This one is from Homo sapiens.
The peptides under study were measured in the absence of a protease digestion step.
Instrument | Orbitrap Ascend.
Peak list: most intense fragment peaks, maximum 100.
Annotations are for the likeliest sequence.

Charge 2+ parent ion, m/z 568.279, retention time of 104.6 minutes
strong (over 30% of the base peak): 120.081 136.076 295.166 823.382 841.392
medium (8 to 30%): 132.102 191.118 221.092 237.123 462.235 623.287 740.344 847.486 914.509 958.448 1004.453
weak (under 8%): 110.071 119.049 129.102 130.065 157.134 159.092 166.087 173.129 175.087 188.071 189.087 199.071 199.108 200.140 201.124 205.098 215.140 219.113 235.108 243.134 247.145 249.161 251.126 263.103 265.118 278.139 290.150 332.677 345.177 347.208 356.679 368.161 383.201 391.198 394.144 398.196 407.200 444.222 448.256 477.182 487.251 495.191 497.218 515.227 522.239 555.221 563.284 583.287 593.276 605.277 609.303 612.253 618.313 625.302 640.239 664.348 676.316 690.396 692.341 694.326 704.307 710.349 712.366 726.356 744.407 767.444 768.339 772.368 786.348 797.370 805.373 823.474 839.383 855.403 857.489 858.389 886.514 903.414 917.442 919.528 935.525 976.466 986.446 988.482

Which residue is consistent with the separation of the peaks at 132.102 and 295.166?
The spacing comes out at 163.064. That corresponds to tyrosine (Y), residue mass 163.063.

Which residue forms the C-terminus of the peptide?
Leucine or isoleucine (L/I).

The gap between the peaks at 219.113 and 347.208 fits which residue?
Gap 128.095: lysine (K), residue mass 128.095.

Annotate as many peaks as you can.
mz,ion
132.102,y1
295.166,y2
917.442,y7
988.482,y8
219.113,b2
347.208,b3
462.235,b4
609.303,b5
740.344,b6
841.392,b7
1004.453,b8
444.222,b4-H2O
823.382,b7-H2O
986.446,b8-H2O
191.118,a2
976.466,a8
200.140,int. AK
235.108,int. DF-CO
237.123,int. TY-CO
263.103,int. DF
265.118,int. TY
391.198,int. KDF
394.144,int. DFM
495.191,int. DFMT
522.239,int. KDFM
120.081,immonium F
136.076,immonium Y

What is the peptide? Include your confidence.
FAKDFMTYL
Match confidence: 99%

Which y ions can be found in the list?
y1, y2, y7 and y8.

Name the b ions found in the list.
b2, b3, b4, b5, b6, b7 and b8.

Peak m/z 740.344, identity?
The m/z 740.344 peak is b6, meaning the first 6 residues (FAKDFM), charge 1+.

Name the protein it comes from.
Anaphase-promoting complex subunit 1 (ANAPC1, Q9H1A4), residues 1491 to 1499.